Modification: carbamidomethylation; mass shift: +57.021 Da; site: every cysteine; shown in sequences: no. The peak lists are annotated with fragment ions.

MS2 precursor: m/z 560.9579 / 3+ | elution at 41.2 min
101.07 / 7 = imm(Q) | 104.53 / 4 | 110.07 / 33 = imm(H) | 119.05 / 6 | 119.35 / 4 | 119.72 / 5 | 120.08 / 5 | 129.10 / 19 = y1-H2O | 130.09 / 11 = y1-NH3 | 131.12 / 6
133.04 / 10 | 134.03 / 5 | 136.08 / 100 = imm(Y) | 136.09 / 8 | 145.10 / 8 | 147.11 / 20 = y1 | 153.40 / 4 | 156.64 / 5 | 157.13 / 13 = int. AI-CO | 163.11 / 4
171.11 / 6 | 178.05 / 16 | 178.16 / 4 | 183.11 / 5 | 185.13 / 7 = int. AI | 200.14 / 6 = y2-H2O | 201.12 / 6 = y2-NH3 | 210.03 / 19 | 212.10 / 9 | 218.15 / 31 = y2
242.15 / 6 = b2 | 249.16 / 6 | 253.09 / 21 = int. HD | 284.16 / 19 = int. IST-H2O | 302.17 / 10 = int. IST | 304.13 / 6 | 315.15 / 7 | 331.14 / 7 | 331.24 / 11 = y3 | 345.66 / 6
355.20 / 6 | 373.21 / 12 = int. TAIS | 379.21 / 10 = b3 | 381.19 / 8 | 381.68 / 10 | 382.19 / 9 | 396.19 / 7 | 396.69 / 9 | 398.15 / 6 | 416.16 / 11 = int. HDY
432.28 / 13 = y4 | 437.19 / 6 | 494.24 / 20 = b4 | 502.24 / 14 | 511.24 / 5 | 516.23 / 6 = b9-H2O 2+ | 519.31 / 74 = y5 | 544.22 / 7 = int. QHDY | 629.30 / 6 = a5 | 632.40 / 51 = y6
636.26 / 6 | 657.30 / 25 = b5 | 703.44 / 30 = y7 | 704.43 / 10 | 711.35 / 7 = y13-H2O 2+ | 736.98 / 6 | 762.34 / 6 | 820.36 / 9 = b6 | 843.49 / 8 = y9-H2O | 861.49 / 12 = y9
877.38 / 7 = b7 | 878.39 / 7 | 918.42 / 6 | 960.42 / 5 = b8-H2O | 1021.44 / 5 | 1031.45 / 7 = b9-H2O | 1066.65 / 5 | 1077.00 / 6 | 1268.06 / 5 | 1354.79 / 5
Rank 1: IQHDYYGTAISTLAK
Confidence: 99%
Lower-ranked matches: n/a
Calculated mass: 1679.8519 Da; Intensity explained: 67%; Observed mass: 1679.852 Da; Order taken from the database: I1-Q2

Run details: Proteins were subjected to digestion with trypsin. Acquired on Q Exactive with HCD.